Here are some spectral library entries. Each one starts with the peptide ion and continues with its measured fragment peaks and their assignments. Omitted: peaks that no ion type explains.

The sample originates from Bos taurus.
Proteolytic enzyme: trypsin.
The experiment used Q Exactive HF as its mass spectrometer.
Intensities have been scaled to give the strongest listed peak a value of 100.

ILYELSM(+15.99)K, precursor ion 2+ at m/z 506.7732
mz[84.081]=2 imm(K-NH3)
mz[86.097]=100 imm(L/I)
mz[129.102]=4 y1-H2O
mz[130.086]=2 y1-NH3
mz[136.076]=12 imm(Y)
mz[147.113]=4 y1
mz[199.181]=62 a2
mz[227.175]=21 b2
mz[230.149]=1 y2-CH4SO
mz[235.075]=2 internal SM(+15.99)
mz[249.160]=3 internal LY-CO
mz[265.118]=4 internal YE-CO
mz[276.137]=1 y2-H2O
mz[277.155]=1 internal LY
mz[293.113]=6 internal YE
mz[294.148]=6 y2
mz[317.181]=3 y3-CH4SO
mz[381.180]=8 y3
mz[393.690]=2 y6(2+)
mz[406.195]=3 internal LYE
mz[430.265]=5 y4-CH4SO
mz[476.257]=1 y4-H2O
mz[494.264]=10 y4
mz[559.305]=4 y5-CH4SO
mz[605.298]=2 y5-H2O
mz[623.306]=7 y5
mz[722.371]=22 y6-CH4SO
mz[786.370]=22 y6
mz[899.459]=3 y7
Est. probability: 99%

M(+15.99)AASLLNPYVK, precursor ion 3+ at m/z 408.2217
mz[86.097]=100 imm(L/I)
mz[87.055]=27 imm(N)
mz[129.102]=17 y1-H2O
mz[130.087]=6 y1-NH3
mz[136.076]=14 imm(Y)
mz[147.113]=16 y1
mz[219.080]=14 b2
mz[233.128]=11 internal PY-CO
mz[246.181]=10 y2
mz[253.652]=11 y4(2+)
mz[261.123]=10 internal PY
mz[262.123]=6 a3
mz[263.138]=6 internal YV
mz[290.116]=17 b3
mz[341.217]=24 internal LLN
mz[359.139]=10 b4-H2O
mz[360.192]=7 internal PYV
mz[426.234]=7 b5-CH4SO
mz[472.220]=11 b5-H2O
mz[490.238]=9 b5
mz[506.294]=30 y4
mz[539.315]=6 b6-CH4SO
mz[620.334]=7 y5
Est. probability: 99%